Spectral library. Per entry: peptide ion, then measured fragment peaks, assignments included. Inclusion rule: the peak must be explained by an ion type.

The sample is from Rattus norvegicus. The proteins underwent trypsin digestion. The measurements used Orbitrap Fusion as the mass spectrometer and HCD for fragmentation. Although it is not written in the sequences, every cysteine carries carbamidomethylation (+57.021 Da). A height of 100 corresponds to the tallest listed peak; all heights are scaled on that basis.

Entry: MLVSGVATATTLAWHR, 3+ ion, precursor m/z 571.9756
110.0713 (1%)(immonium H) 129.1023 (4%)(GV-CO internal)
143.1183 (2%)(VA-CO internal) 145.0971 (2%)(AT-CO internal)
155.0816 (2%)(AT-H2O internal) 157.0973 (3%)(GV internal)
159.1130 (3%)(VS-CO internal) 171.1127 (1%)(VA internal)
173.0920 (3%)(AT internal) 175.1189 (9%)(y1)
185.1645 (7%)(LV-CO internal) 187.1082 (5%)(VS internal)
213.1597 (3%)(LV internal) 217.1366 (100%)(a2)
226.1178 (8%)(VSG-H2O internal) 228.1345 (2%)(GVA internal)
244.1289 (21%)(VSG internal) 245.1316 (55%)(b2)
312.1770 (9%)(y2) 315.1657 (8%)(SGVA internal)
329.1827 (2%)(GVAT internal) 341.6907 (1%)(y5++)
343.1974 (5%)(VSGV internal) 344.1991 (6%)(b3)
357.2133 (2%)(LVSG internal) 442.7392 (2%)(y7++)
478.2568 (3%)(y8++) 481.2349 (1%)(y3-NH3)
498.2571 (14%)(y3) 528.7831 (4%)(y9++)
555.2951 (5%)(y10-H2O++) 564.3000 (11%)(y10++)
569.2930 (21%)(y4) 613.8345 (2%)(y11++)
642.3438 (6%)(y12++) 642.8478 (6%)(y12++ isotope)
676.8553 (7%)(y13-H2O++) 682.3764 (14%)(y5)
685.8610 (18%)(y13++) 726.3885 (4%)(y14-H2O++)
735.3965 (10%)(y14++) 765.4124 (1%)(y6-H2O)
783.4274 (20%)(y6) 791.9368 (3%)(y15++)
866.4661 (1%)(y7-H2O) 884.4721 (38%)(y7)
937.5005 (2%)(y8-H2O) 938.4958 (2%)(y8-H2O isotope)
955.5087 (32%)(y8) 1038.5465 (3%)(y9-H2O)
1056.5575 (36%)(y9) 1109.5789 (3%)(y10-H2O)
1127.5914 (33%)(y10) 1283.6876 (3%)(y12)
1370.7246 (3%)(y13) 1371.7380 (3%)(y13 isotope)
Reliability: 99%

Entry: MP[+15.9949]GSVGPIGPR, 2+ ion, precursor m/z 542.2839
127.0863 (5%)(GP-CO internal) 143.0816 (5%)(P[+15.9949]G-CO internal)
143.1181 (4%)(IG-CO internal) 155.0809 (3%)(GP internal)
158.0930 (2%)(y1-NH3) 171.0759 (11%)(P[+15.9949]G internal)
171.1126 (2%)(IG internal) 175.1187 (8%)(y1)
217.1006 (7%)(a2) 240.0977 (5%)(P[+15.9949]GS-H2O internal)
245.0959 (7%)(b2) 258.1090 (12%)(P[+15.9949]GS internal)
272.1737 (2%)(y2) 298.6790 (2%)(y6++)
302.1174 (6%)(b3) 312.1669 (2%)(y3-NH3)
357.1768 (10%)(P[+15.9949]GSV internal) 361.1529 (3%)(a4)
371.1382 (5%)(b4-H2O) 389.1483 (4%)(b4)
414.1996 (3%)(P[+15.9949]GSVG internal) 442.2752 (3%)(y4)
460.2231 (3%)(a5) 467.7570 (10%)(y10-H2O++)
470.2042 (2%)(b5-H2O) 476.7636 (100%)(y10++)
488.2168 (2%)(b5) 533.2839 (2%)(precursor-H2O++)
539.3297 (21%)(y5) 579.3235 (2%)(y6-NH3)
596.3498 (64%)(y6) 695.4193 (18%)(y7)
782.4518 (19%)(y8) 821.4572 (2%)(y9-H2O)
839.4717 (53%)(y9) 935.4963 (3%)(y10-NH3)
952.5202 (68%)(y10)
Reliability: 99%

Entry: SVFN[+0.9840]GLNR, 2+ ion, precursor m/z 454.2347
120.0806 (50%)(immonium F) 159.1125 (100%)(a2)
175.1187 (4%)(y1) 187.1074 (26%)(b2)
263.1026 (2%)(FN[+0.9840] internal) 272.1352 (2%)(y2-NH3)
289.1597 (3%)(y2) 361.1844 (10%)(y6++)
402.2459 (2%)(y3) 459.2665 (26%)(y4)
557.2692 (4%)(y5-NH3) 574.2932 (57%)(y5)
704.3390 (5%)(y6-NH3) 721.3612 (92%)(y6)
Reliability: 99%

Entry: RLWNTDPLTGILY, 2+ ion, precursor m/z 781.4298
136.0758 (12%)(immonium Y) 143.1180 (8%)(GI-CO internal)
171.1130 (4%)(GI internal) 182.0812 (10%)(y1)
183.1492 (7%)(PL-CO internal) 197.1301 (4%)(LT-H2O internal)
211.1447 (4%)(PL internal) 215.1374 (3%)(LT internal)
227.1750 (4%)(IL internal) 272.1627 (7%)(LTG internal)
295.1649 (40%)(y2) 393.7012 (3%)(b6++)
442.2264 (24%)(b7++) 456.2763 (4%)(b3)
498.7669 (5%)(b8++) 540.2839 (16%)(b9-H2O++)
549.2892 (6%)(b9++) 568.7960 (45%)(b10-H2O++)
577.8052 (4%)(b10++) 671.3661 (4%)(b5)
772.4210 (6%)(precursor-H2O++) 786.3893 (59%)(b6)
883.4487 (6%)(b7) 968.5325 (8%)(a8)
996.5303 (26%)(b8) 1097.5768 (10%)(b9)
1154.5955 (100%)(b10) 1239.6854 (28%)(a11)
1267.6732 (60%)(b11) 1380.7521 (5%)(b12)
Reliability: 90%